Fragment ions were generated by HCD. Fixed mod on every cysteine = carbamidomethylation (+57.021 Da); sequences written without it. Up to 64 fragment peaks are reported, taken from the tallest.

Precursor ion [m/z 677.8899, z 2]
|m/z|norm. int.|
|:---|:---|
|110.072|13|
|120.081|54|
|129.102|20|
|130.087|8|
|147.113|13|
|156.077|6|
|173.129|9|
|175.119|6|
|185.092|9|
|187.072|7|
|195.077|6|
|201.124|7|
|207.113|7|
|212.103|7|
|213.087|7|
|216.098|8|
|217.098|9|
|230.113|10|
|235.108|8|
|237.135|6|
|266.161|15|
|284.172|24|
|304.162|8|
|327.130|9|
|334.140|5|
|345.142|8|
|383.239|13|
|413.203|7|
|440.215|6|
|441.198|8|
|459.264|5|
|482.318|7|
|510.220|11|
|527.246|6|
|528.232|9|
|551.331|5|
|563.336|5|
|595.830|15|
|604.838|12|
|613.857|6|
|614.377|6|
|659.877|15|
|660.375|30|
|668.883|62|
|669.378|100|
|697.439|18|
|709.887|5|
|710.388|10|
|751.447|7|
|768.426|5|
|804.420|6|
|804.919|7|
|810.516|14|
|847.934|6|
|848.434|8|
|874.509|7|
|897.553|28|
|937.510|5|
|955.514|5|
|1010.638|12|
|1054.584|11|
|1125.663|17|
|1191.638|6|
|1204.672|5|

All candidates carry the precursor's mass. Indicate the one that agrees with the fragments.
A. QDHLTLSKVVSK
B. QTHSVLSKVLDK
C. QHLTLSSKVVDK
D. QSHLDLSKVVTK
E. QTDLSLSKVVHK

Chosen: E (QTDLSLSKVVHK). Count of matched b and y ions: 3 for A, 6 for B, 3 for C, 4 for D and 13 for E.

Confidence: very high, 99%
Peak labels:
- immonium H, 110.072
- y1-H2O+, 129.102
- y1-NH3+, 130.087
- y1+, 147.113
- int. LS-CO, 173.129
- int. LS, 201.124
- b2-H2O+, 212.103
- b2-NH3+, 213.087
- b2+, 230.113
- int. VH, 237.135
- y2-H2O+, 266.161
- y2+, 284.172
- b3-H2O+, 327.130
- b3+, 345.142
- y3+, 383.239
- b4-H2O+, 440.215
- b4-NH3+, 441.198
- b5-H2O+, 527.246
- b5-NH3+, 528.232
- y10++, 563.336
- b11-H2O++, 595.830
- b11++, 604.838
- y11++, 613.857
- precursor-H2O++, 668.883
- precursor-NH3++, 669.378
- y6+, 697.439
- y7+, 810.516
- y8+, 897.553
- b9-NH3+, 955.514
- y9+, 1010.638
- b10-NH3+, 1054.584
- y10+, 1125.663
- b11-NH3+, 1191.638